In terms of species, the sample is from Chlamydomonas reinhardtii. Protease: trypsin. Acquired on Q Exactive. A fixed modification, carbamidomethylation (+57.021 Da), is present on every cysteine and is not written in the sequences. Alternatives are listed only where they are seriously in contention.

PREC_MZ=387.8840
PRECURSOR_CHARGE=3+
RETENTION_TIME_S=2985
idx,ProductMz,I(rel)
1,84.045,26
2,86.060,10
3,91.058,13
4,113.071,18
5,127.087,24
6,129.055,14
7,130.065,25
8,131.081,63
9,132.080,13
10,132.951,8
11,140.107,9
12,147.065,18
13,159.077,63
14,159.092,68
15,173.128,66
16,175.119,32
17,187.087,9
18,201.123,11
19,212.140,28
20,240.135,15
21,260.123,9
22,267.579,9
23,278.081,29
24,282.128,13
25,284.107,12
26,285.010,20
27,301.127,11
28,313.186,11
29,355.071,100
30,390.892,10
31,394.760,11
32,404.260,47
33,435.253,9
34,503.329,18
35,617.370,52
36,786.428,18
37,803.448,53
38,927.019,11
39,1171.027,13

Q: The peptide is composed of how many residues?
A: A total of 10 residues.

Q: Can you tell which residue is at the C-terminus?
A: The residue is arginine (R).

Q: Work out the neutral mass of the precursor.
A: Subtract 1.00728 from the m/z and multiply the result by 3: 1160.630 Da.

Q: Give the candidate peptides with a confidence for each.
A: TGTVWNVTKR, 0.99

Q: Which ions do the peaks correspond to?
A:
159.092,Imm-W
173.128,internal-TV-CO
131.081,a2
159.077,b2
803.448,y6
617.370,y5
404.260,y3
175.119,y1
503.329,y4
786.428,y6-NH3
301.127,internal-WN
201.123,internal-TV
260.123,b3

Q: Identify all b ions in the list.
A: b2 and b3.

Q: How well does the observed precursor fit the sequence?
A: Theoretical m/z = 387.8840, thus error = 0.0 ppm.

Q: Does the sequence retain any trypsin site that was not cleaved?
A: The missed-cleavage count is 1, with no cut after K9.

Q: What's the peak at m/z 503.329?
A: Assignment for m/z 503.329: y4, i.e. the last 4 residues (VTKR), charge 1+.